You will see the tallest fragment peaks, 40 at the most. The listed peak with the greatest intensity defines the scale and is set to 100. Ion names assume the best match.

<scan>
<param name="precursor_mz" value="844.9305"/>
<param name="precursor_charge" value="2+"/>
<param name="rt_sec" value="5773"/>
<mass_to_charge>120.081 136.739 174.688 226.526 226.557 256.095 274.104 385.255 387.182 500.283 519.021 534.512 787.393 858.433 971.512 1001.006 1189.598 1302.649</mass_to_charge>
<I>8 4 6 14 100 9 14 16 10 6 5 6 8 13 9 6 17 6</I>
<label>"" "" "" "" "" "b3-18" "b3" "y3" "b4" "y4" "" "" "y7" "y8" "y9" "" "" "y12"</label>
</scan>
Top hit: DSALISMLATGEDPLR (prob. 0.90)
Modified residues: none
Mass error: +0.8 ppm
From protein: COP9 signalosome complex subunit 3 (FOMPIDRAFT_1136078, S8DL47)
Location: 55-70
Precursor neutral mass: 1687.846 Da

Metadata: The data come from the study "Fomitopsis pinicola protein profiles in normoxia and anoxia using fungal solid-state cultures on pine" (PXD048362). Organism: Fomitopsis pinicola. Enzyme: trypsin. The instrument was Orbitrap Exploris 480.